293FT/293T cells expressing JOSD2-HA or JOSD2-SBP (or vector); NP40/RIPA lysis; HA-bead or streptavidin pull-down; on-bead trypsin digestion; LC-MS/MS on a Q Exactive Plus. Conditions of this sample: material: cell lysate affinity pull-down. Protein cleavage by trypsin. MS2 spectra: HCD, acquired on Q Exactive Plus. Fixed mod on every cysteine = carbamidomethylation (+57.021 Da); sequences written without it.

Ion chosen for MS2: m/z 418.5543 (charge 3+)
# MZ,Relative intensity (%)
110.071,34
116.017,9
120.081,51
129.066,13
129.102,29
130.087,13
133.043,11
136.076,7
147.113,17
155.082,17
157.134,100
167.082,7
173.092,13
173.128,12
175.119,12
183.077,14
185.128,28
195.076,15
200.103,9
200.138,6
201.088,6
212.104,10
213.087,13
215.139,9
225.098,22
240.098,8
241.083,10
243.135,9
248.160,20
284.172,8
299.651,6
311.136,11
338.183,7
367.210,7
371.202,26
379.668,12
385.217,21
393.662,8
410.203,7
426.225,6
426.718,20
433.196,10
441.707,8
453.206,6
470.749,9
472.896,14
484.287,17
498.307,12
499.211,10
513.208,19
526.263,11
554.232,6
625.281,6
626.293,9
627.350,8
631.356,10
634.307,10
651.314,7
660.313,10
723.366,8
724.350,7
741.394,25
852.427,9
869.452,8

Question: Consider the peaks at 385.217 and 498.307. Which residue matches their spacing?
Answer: The gap equals 113.090 and corresponds to leucine or isoleucine (L/I), which has a residue mass of 113.084.

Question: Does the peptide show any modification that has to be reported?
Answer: No, there is none to report.

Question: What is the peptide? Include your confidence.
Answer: ALEAQNEIHTK (prob. 99%)

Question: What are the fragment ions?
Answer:
  147.113 y1
  248.160 y2
  385.217 y3
  498.307 y4
  627.350 y5
  741.394 y6
  371.202 y6 2+
  470.749 y8 2+
  185.128 b2
  869.452 b8
  129.102 y1-H2O
  130.087 y1-NH3
  367.210 y3-H2O
  723.366 y6-H2O
  724.350 y6-NH3
  852.427 y7-NH3
  426.225 y7-H2O 2+
  426.718 y7-NH3 2+
  526.263 y9-H2O 2+
  157.134 a2
  173.092 int EA-CO
  183.077 int EA-H2O
  200.103 int AQ
  201.088 int EA
  215.139 int LE-CO
  243.135 int LE
  110.071 imm(H)

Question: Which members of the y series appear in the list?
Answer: y1, y2, y3, y4, y5, y6 and y8.